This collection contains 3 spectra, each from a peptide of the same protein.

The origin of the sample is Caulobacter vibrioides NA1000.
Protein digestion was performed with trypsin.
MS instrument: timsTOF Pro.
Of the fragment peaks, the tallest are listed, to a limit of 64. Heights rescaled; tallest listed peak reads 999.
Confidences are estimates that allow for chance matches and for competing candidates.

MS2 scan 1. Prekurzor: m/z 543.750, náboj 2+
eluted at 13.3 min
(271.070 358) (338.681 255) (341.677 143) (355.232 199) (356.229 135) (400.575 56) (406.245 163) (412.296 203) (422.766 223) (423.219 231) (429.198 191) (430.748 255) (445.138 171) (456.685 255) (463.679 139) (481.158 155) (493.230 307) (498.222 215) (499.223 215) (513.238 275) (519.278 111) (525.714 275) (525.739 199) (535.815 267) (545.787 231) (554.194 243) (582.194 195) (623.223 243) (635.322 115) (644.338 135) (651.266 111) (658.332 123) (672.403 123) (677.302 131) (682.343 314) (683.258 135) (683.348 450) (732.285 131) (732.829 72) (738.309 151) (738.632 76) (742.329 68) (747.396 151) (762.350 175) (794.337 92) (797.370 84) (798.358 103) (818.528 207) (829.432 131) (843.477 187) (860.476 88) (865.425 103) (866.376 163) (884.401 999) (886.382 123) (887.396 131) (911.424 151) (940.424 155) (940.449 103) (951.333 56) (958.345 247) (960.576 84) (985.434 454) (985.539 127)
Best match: TTSDYDKEK
Assignment confidence: high
Ions assigned:
mz,ion
519.278,y4
682.343,y5
341.677,y5(2+)
797.370,y6
884.401,y7
493.230,y8(2+)
683.258,b6
481.158,internal SDYD

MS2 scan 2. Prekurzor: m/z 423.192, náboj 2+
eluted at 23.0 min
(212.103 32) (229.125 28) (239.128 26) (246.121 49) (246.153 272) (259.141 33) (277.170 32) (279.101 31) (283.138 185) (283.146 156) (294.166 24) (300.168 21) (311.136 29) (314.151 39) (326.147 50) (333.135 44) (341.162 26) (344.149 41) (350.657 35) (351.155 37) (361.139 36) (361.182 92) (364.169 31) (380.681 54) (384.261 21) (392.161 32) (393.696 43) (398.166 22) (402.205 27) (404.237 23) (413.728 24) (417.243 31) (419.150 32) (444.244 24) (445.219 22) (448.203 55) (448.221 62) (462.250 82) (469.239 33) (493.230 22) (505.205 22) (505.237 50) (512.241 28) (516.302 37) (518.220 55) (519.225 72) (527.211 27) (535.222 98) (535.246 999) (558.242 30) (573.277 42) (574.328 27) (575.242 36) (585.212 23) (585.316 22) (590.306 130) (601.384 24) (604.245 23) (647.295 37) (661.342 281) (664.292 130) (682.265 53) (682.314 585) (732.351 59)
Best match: YFSSDAR
Assignment confidence: high
Ions assigned:
mz,ion
246.153,y2
361.182,y3
448.221,y4
535.246,y5
682.314,y6
311.136,b2
398.166,b3
229.125,y2-17
518.220,y5-17
664.292,y6-18
283.146,a2

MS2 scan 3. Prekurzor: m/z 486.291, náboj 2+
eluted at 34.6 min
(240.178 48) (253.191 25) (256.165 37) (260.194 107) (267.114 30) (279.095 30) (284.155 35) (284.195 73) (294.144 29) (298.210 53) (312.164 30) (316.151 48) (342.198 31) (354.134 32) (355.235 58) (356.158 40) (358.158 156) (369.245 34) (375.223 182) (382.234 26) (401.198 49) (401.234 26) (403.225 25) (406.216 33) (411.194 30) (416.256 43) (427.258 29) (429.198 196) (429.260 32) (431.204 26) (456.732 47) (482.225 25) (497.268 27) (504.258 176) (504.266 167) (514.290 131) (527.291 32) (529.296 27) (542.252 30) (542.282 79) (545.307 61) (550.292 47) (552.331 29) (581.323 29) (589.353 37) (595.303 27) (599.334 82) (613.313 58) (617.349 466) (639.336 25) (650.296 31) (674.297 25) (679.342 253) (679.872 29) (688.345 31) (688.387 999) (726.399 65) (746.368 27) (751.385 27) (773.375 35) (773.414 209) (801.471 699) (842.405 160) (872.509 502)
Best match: VAIAIEDIK
Assignment confidence: high
Ions assigned:
mz,ion
260.194,y2
375.223,y3
504.266,y4
617.349,y5
688.387,y6
801.471,y7
872.509,y8
284.195,b3
355.235,b4
599.334,y5-18
256.165,internal AIA
298.210,internal IAI
358.158,internal IED
427.258,internal IAIE
429.198,internal AIED

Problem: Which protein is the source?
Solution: Chaperonin GroEL (groEL, B8H163).

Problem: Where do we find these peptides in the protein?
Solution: YFSSDAR (7-13), VAIAIEDIK (124-132), TTSDYDKEK (356-364).

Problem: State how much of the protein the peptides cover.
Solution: 25/547 residues (5%).